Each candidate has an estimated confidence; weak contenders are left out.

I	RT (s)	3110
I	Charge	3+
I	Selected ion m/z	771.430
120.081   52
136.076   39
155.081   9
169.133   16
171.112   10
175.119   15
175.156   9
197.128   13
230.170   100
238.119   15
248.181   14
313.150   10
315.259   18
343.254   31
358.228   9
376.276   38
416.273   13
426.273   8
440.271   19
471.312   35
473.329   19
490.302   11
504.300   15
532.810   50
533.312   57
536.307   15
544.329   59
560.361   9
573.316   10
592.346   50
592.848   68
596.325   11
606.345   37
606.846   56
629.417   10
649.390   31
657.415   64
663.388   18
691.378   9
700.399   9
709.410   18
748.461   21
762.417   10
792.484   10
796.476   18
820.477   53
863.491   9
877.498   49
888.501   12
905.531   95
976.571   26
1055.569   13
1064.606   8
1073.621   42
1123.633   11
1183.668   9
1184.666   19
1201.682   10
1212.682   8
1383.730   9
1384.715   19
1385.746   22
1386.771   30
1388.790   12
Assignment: (tmt)-SVQLYGPTNFAPVINHVAR (near certain)
Modified residues: a TMT 6/10/11-plex tag on the N-terminus; Formula: C103[13C]4H167N28[15N]O28; Backbone bonds with an ion: 11 of 18; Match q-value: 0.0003; Protein match: Copine-8 (CPNE8, Q86YQ8); Location: 406-424; Residues the ladder does not order: S1-V2, P7-N9, P12-V13, N15-A18
Labelled peaks:
y(1)+ 175.119
y(5)+ 596.325
y(6)+ 709.410
y(8)+ 905.531
y(9)+ 976.571
y(10)+ 1123.633
b(2)+ 416.273
b(3)+ 544.329
b(4)+ 657.415
b(5)+ 820.477
b(6)+ 877.498
y(8)-NH3+ 888.501
a(4)+ 629.417
a(5)+ 792.484
internal PTN 313.150
imm. F 120.081
imm. Y 136.076
whole tag 230.170

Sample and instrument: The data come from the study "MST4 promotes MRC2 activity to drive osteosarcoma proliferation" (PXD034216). organism=Homo sapiens. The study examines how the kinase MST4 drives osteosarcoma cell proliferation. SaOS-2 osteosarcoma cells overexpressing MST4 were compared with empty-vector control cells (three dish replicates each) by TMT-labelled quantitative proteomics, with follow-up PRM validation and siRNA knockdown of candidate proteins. Sample details: strain: SaOS-2; material: osteosarcoma cells; tmt mix: MST4 overexpression and empty vector control, three replicates each. Proteins were cut into peptides with trypsin. Measured on Orbitrap Fusion (HCD).